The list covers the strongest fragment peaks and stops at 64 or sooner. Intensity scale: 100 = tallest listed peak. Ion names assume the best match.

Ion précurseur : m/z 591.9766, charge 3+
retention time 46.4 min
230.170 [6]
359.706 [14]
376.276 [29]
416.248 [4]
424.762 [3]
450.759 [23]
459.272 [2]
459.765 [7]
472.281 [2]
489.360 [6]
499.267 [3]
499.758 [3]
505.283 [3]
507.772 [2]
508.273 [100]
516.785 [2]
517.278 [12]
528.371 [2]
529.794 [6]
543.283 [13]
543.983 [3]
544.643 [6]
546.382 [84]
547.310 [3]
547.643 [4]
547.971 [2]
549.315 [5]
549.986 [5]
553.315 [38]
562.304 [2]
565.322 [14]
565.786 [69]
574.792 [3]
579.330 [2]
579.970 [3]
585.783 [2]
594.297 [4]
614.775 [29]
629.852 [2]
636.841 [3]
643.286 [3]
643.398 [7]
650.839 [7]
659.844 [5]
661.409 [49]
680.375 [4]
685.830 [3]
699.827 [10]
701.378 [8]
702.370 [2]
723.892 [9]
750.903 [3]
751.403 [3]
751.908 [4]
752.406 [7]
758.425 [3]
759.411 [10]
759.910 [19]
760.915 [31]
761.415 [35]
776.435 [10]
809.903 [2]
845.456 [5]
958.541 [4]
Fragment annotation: b8-H3PO4++ (508.27), y3 (546.38), b9-H3PO4++ (565.79), y4 (661.41), y1 (376.28), b9++ (614.78), b7-H3PO4++ (450.76), b5++ (359.71), b11++ (699.83), y5 (776.44), y5-NH3 (759.41), b5-NH3 (701.38), y4-H2O (643.40), b11-H3PO4++ (650.84), y2 (489.36), tag ion (230.17), y6-H3PO4 (845.46), y7-H3PO4 (958.54), b10-H3PO4++ (594.30), y11-H3PO4++ (680.38), b6++ (416.25), y5-H2O (758.43), b3 (505.28), b10++ (643.29), y3-H2O (528.37), b4 (562.30), y10-H3PO4++ (629.85)
Candidates, best first:
  (tmt)-STSGRLS(ph)DDGIK(tmt), 99%
Modifications: a TMT 6/10/11-plex tag on the N-terminus, phosphorylation on S7 and a TMT 6/10/11-plex tag on K12
Molecular formula: C65[13C]8H127N18[15N]2O28P
Calculated monoisotopic mass: 1772.9075 Da
Bonds covered: 9 of 11
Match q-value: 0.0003
Protein: Ribonucleoside-diphosphate reductase (PF3D7_1437200, Q8IL94)
Measured neutral mass: 1772.908 Da
Order not shown by the fragments: S1-S3

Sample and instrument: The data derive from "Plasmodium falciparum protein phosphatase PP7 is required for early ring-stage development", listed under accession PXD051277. organism=Plasmodium falciparum 3D7. Experimental condition: strain: 3D7 DiCre PP7-HA:loxP; material: schizonts (saponin-lysed parasite pellet); medium: RPMI 1640 with Albumax II in human erythrocytes; extract: SMOAC phosphopeptide enrichment, basic reversed-phase fractionation; tmt channels: vehicle (DMSO) vs rapamycin-induced PP7 disruption, 5 each; fraction: fraction 4. Proteolysis was carried out with trypsin. Instrument: Orbitrap Eclipse (fragmentation by CID).